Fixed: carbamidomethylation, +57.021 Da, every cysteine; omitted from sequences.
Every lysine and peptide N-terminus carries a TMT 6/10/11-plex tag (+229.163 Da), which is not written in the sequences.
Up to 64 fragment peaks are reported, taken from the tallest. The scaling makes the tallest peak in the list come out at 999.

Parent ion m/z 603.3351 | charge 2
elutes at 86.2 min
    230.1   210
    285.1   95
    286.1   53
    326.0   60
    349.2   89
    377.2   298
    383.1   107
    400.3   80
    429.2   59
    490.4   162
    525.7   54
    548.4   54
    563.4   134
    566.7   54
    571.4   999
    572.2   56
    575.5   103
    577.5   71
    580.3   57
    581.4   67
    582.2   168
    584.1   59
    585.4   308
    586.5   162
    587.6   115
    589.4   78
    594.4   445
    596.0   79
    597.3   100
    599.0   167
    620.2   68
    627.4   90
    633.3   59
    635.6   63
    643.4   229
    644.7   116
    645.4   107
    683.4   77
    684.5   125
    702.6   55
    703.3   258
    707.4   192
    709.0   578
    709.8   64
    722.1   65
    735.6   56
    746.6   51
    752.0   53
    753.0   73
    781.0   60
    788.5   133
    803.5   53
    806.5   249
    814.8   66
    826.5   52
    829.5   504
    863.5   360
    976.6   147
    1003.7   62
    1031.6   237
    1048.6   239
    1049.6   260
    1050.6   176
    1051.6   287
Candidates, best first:
1. FWGSVGPAR (almost certain, 99%)
Formula: C54[13C]4H85N14[15N]O13
Intensity explained: 30%
Backbone bonds with an ion: 6 of 8
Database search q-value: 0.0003
Protein: GH3 domain-containing protein (GHDC, Q8N2G8)
Protein positions: 475-483
Measured neutral mass: 1204.656 Da
Identified fragments:
a1: 349.2
b1: 377.2
y4: 400.3
b2: 563.4
p-H2O++: 594.4
y7: 643.4
b4: 707.4
b5-H2O: 788.5
b5: 806.5
y8: 829.5
b6: 863.5
b8: 1031.6

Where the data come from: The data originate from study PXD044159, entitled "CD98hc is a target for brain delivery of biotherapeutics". Sampled organism(s): Homo sapiens. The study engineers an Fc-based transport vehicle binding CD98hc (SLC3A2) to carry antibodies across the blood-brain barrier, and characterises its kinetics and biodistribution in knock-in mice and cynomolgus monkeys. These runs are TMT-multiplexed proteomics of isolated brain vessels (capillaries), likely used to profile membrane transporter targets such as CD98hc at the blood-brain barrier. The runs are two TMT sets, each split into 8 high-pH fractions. Proteins were digested with trypsin. Instrument: Orbitrap Fusion (fragmentation by CID). The fragment scans are low resolution (about ±0.5 m/z).